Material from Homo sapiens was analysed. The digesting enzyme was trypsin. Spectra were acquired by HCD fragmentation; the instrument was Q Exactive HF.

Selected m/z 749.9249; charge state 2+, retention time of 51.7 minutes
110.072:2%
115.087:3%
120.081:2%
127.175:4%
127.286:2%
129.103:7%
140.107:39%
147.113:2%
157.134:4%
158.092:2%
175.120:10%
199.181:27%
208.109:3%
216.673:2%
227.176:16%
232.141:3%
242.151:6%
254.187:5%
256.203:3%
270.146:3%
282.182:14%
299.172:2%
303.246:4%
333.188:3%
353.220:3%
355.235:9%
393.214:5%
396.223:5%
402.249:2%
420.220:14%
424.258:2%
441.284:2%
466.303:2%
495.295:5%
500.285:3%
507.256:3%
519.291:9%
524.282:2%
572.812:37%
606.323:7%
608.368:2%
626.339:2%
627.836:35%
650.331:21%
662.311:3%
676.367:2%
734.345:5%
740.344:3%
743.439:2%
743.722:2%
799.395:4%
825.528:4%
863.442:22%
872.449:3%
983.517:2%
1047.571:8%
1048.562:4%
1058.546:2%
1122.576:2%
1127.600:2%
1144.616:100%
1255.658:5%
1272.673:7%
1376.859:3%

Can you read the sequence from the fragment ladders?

Neutral mass 1497.835 Da (precursor m/z 749.9249, 2+).

The y-ion series, read from the C-terminus, with a start of 19.018 (water plus a proton):
y1 175.120: +156.102 = R
y2 232.141: +57.021 = G
y3 333.188: +101.047 = T
y4 420.220: +87.032 = S
y5 519.291: +99.071 = V
y6 650.331: +131.040 = M
y8 863.442: +213.111 = a gap, perhaps G + R, or N + V
y(n) 1047.571: +184.129 = a gap, perhaps A + L/I
y(n) 1144.616: +97.045 = P
y(n) 1272.673: +128.057 = Q
Last y ion to whole peptide (MH+): 226.17 = tentatively L/I + L/I

b ladder, read from the N-terminal end, beginning with a proton (1.007):
b2 227.176: +226.169 = tentatively L/I + L/I
b3 355.235: +128.059 = Q

Putting the steps together: (226.169 Da)QP(184.129 Da)(213.111 Da)MVSTGR. This is not a full sequence.

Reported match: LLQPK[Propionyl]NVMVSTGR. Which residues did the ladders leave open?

LL accounts for the 226.169 gap (calc. 226.168).
K[Propionyl] accounts for the 184.129 gap (calc. 184.121).
NV accounts for the 213.111 gap (calc. 213.111).
The whole peptide comes to 1497.834 Da, against 1497.835 measured.

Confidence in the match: 90%
Explained peaks: 175.120 [y1 +R] | 232.141 [y2 +G] | 333.188 [y3 +T] | 420.220 [y4 +S] | 519.291 [y5 +V] | 650.331 [y6 +M] | 863.442 [y8 +NV] | 1047.571 [y9 +K[Propionyl]] | 524.282 [y9^2] | 1144.616 [y10 +P] | 572.812 [y10^2] | 1272.673 [y11 +Q] | 227.176 [b2 +LL] | 355.235 [b3 +Q] | 158.092 [y1-NH3] | 1127.600 [y10-NH3] | 1255.658 [y11-NH3] | 627.836 [y11-H2O^2] | 199.181 [a2] | 242.151 [internal LQ] | 254.187 [internal PK[Propionyl]-CO] | 282.182 [internal PK[Propionyl]] | 299.172 [internal K[Propionyl]N] | 396.223 [internal PK[Propionyl]N] | 495.295 [internal PK[Propionyl]NV] | 626.339 [internal PK[Propionyl]NVM]